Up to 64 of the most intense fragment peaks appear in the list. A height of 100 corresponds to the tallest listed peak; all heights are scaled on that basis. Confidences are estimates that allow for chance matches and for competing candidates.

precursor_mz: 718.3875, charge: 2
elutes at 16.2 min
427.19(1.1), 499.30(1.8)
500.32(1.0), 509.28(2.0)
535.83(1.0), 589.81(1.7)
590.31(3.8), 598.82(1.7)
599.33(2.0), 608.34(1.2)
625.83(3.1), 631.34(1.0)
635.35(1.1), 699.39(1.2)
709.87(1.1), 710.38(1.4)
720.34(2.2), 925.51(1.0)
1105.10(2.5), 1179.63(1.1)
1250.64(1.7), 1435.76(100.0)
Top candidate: APAPTAVEAERPAR
How sure: 0.90
Mods: none
Monoisotopic mass: 1434.7579 Da
Error: +1.8 ppm
Share of listed intensity explained: 91%
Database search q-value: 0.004
Protein: DEAD-box ATP-dependent RNA helicase RhpA (rhlB, A0A0H3C8I9)
Position in protein: 461-474
Annotated peaks: 499.30 = y4, 509.28 = b6, 589.81 = y11-H2O^2, 590.31 = y11-NH3^2, 598.82 = y11^2, 608.34 = b7, 625.83 = y12-NH3^2, 631.34 = b13^2, 699.39 = y6, 709.87 = prec-NH3^2, 710.38 = prec-NH3^2+i, 1179.63 = y11-NH3, 1250.64 = y12-NH3, 1435.76 = prec

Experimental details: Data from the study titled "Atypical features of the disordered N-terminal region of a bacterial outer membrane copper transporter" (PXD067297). The sample material stems from Caulobacter vibrioides NA1000. Recorded for this sample: strain: NA1000; medium: PYE. Protease for the digest: trypsin. Which instrument? timsTOF Pro.